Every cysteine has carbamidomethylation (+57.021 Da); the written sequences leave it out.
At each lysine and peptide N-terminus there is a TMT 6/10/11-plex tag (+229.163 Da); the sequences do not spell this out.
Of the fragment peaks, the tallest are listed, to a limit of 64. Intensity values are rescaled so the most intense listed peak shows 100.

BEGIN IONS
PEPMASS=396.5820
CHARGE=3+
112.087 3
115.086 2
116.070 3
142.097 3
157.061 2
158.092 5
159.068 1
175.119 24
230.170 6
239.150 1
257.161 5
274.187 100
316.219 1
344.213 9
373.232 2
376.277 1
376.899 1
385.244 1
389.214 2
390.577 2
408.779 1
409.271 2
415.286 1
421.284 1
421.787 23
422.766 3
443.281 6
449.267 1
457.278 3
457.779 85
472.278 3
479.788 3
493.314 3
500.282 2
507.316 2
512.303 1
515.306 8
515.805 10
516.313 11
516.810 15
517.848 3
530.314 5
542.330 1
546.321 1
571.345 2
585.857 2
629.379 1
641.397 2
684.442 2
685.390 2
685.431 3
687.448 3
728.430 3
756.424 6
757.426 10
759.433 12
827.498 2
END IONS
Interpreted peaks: y1 at 175.12; y2 at 274.19; y5 at 530.31; y1-NH3 at 158.09; y2-NH3 at 257.16; precursor-H2O^3 at 390.58; Imm-R-NH3 at 112.09; whole tag at 230.17
Likeliest peptide: LTLTGAQVR
ID confidence: 0.90
PTMs: only the fixed ones
Precursor error: +0.4 ppm
Source protein: Snf2-related CREBBP activator protein (Srcap, A0A8I5ZYJ1)
Organism: Rattus norvegicus
Order not fixed by the main ion series: L1-T4, G5-Q7

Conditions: Biological source: Rattus norvegicus. The sample: strain: INS-1E; material: cell lysate; medium: Krebs-Ringer bicarbonate HEPES buffer; multiplexed conditions: high glucose 16.7 mM and low glucose 2.5 mM at 5, 30 and 60 min. Proteolysis: trypsin. MS/MS acquired on LTQ Orbitrap Elite.